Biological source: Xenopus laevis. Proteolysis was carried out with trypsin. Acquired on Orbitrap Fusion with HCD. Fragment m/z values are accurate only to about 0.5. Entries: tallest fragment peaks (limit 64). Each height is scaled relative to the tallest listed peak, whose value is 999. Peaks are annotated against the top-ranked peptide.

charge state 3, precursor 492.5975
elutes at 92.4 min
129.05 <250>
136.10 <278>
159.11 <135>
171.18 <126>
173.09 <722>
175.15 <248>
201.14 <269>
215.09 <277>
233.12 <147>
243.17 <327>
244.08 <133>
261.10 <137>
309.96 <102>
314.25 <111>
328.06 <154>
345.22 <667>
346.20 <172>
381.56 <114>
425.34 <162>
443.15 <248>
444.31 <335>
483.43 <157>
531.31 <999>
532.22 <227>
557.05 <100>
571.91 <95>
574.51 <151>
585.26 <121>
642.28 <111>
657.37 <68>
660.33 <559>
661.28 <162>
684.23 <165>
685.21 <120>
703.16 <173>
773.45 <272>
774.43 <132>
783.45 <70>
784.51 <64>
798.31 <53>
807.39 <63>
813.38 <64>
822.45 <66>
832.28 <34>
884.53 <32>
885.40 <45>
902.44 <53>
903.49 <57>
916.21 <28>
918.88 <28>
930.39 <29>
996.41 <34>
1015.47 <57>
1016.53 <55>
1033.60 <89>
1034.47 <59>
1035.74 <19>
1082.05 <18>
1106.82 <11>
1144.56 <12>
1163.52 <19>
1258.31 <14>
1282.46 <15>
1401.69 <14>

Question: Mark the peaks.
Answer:
y1: 175.15
y3: 345.22
y4: 444.31
y5: 531.31
y6: 660.33
y7: 773.45
y8: 902.44
y9: 1033.60
b2: 201.14
b3: 314.25
b4: 443.15
y8-H2O: 884.53
y8-NH3: 885.40
b7-H2O: 798.31
a2: 173.09
b12-H2O^2 or y6-H2O: 642.28
y5 M+1: 532.22
y6 M+1: 661.28
y7 M+1: 774.43
y9 M+1: 1034.47

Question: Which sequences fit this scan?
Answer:
1) SLLEMELESVGIR 0.99

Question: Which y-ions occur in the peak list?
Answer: y1, y3, y4, y5, y6, y7, y8 and y9.

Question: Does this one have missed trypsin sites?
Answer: Zero.

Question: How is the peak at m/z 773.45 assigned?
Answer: The ion observed at m/z 773.45 is y7. It represents the last 7 residues (LESVGIR), charge 1+.